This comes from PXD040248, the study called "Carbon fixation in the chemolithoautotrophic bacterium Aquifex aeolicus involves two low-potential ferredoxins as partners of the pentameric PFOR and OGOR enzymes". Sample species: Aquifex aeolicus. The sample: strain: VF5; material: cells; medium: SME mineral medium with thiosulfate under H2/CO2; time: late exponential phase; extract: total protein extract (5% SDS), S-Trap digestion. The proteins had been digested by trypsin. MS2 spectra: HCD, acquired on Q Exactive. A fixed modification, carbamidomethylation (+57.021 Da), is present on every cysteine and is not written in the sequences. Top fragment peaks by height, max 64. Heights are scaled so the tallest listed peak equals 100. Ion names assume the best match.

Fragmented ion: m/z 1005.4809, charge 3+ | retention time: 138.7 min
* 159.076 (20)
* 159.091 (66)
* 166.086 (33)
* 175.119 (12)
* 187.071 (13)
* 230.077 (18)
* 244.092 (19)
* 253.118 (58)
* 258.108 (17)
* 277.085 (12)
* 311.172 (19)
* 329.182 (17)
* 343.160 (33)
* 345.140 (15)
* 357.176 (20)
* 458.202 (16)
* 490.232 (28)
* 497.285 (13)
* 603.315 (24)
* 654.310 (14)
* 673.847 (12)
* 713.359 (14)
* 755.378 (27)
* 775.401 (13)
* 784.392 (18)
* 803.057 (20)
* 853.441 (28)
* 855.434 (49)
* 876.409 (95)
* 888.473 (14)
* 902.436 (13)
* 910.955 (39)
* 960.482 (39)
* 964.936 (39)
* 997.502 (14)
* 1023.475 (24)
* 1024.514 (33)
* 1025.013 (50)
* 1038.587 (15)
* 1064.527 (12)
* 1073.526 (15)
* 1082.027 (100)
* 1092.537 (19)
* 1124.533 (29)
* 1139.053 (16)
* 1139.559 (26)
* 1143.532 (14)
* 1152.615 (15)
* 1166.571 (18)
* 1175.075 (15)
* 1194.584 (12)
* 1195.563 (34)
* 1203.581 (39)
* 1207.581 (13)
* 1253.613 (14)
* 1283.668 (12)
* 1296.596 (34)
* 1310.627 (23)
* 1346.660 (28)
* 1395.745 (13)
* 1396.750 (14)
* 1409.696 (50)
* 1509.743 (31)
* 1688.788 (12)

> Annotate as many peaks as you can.
y1 +F (166.086), y2 +S (253.118), b4 (497.285), b6 +TD (713.359), b7 +A (784.392), b8 +A (855.434), b11 +PSL (1152.615), b13++ +GH (673.847), b14 +Y (1509.743), b14++ (755.378), b16++ +PV (853.441), b17++ +D (910.955), b18++ +V (960.482), b19++ +Q (1024.514), b20++ +D (1082.027), b21++ +W (1175.075), b22++ +G (1203.581), b24++ +VD (1310.627), y19-NH3++ (1023.475), b20-NH3++ (1073.526), b21-NH3++ (1166.571), b22-H2O++ (1194.584), internal AS (159.076), internal DA (187.071), internal QD (244.092), internal DAA (258.108), internal DVQ (343.160), internal DAAS (345.140), internal VDAA (357.176), internal DWGV (458.202), internal PVDVQD (654.310), W immonium (159.091), b19++ 13C (1025.013)

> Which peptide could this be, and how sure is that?
VIFHTDAAPSLGHYPVDVQDWGVDAASF, probability 0.99

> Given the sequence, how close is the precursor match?
Calculation gives m/z 1005.4822, hence an error of -1.2 ppm.

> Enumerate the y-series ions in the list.
y1 and y2.

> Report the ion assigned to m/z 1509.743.
m/z 1509.743 is b14: the first 14 residues (VIFHTDAAPSLGHY), charge 1+.